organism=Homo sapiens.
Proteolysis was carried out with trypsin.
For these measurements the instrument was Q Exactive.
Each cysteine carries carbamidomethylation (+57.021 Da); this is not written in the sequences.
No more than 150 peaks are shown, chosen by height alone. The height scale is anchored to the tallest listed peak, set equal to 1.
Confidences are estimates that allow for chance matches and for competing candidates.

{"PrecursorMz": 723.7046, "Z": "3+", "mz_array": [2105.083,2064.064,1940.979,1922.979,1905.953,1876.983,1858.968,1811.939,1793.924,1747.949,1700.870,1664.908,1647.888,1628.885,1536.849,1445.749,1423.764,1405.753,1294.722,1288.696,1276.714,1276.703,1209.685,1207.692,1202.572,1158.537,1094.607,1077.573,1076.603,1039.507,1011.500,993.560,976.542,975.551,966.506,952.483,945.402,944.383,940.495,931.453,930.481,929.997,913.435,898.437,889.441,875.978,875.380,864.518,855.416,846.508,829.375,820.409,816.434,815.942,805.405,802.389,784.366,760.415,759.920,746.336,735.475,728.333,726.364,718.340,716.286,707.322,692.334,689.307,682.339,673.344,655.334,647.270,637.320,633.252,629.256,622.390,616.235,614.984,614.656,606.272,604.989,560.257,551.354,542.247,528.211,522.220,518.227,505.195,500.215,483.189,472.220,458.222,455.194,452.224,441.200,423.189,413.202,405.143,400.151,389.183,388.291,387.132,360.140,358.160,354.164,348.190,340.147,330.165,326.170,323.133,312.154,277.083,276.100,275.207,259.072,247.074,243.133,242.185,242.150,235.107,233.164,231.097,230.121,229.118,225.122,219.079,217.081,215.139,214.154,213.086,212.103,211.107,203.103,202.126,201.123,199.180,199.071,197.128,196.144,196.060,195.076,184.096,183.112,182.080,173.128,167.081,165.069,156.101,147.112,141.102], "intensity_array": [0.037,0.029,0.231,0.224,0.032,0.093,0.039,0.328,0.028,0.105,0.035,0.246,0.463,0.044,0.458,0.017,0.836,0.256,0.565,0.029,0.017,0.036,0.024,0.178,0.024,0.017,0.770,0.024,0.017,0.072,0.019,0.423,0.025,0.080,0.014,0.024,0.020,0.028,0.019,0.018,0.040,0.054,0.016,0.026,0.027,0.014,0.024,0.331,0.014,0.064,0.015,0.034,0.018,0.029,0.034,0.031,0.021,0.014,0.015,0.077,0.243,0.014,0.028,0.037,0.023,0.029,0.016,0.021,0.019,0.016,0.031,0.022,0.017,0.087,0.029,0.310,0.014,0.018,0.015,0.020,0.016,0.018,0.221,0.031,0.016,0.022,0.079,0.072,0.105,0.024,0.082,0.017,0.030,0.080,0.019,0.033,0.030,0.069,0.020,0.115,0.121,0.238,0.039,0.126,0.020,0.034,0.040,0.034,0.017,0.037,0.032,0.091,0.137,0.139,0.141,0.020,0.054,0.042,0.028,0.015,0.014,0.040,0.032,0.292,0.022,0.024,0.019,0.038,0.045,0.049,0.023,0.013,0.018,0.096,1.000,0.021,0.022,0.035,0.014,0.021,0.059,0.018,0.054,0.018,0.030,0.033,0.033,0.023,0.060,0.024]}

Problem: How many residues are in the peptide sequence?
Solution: It contains 18 residues.

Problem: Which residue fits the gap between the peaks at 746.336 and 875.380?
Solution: A gap of 129.044 fits glutamate (E), residue mass 129.043.

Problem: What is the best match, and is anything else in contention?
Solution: DLEM[Oxidation]QIESLTEELAYLKK (0.99)

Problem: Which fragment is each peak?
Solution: y1+ 147.112, y2+ 275.207, y3+ 388.291, y4+ 551.354, y5+ 622.390, y6+ 735.475, y7+ 864.518, y8+ 993.560, y9+ 1094.607, y10+ 1207.692, y11+ 1294.722, y12+ 1423.764, y13+ 1536.849, y14+ 1664.908, y15+ 1811.939, y16+ 1940.979, b2+ 229.118, b3+ 358.160, b4+ 505.195, b5+ 633.252, b6+ 746.336, b7+ 875.380, y7-H2O+ 846.508, y8-H2O+ 975.551, y9-H2O+ 1076.603, y9-NH3+ 1077.573, y11-H2O+ 1276.703, y12-H2O+ 1405.753, y13-H2O++ 759.920, y14-NH3+ 1647.888, y15-CH4SO+ 1747.949, y15-H2O+ 1793.924, y16-CH4SO+ 1876.983, y16-H2O+ 1922.979, b2-H2O+ 211.107, b3-H2O+ 340.147, b4-CH4SO+ 441.200, b6-CH4SO+ 682.339, b6-H2O+ 728.333, b9-CH4SO+ 1011.500, b10-H2O+ 1158.537, a2+ 201.123, a3+ 330.165, a6+ 718.340, internal-LT-H2O 197.128, internal-ES-H2O 199.071, internal-TE-CO 203.103, internal-TE-H2O 213.086, internal-QI-CO 214.154, internal-LT 215.139, internal-ES 217.081, internal-LE-H2O 225.122, internal-TE 231.097, internal-AY 235.107, internal-QI 242.150, internal-LK 242.185, internal-LE 243.133, internal-EM[Oxidation]-H2O 259.072, internal-M[Oxidation]Q 276.100, internal-EM[Oxidation] 277.083, internal-LAY 348.190, internal-TEE 360.140, internal-EM[Oxidation]Q-H2O 387.132, internal-M[Oxidation]QI 389.183, internal-EM[Oxidation]Q 405.143, internal-QIES 458.222, internal-LEM[Oxidation]Q 518.227, a2+ M+1 202.126, b2+ M+1 230.121, y13-H2O++ M+1 760.415

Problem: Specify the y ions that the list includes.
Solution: y1, y2, y3, y4, y5, y6, y7, y8, y9, y10, y11, y12, y13, y14, y15 and y16.

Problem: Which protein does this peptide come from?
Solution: Keratin, type I cytoskeletal 10 (KRT10, P13645), residues 268 to 285.

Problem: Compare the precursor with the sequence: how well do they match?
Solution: The calculated value is m/z 723.7047, and the resulting error is -0.1 ppm.

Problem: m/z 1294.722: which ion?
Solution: The peak at m/z 1294.722 comes from y11+, that is, the last 11 residues (SLTEELAYLKK), charge 1+.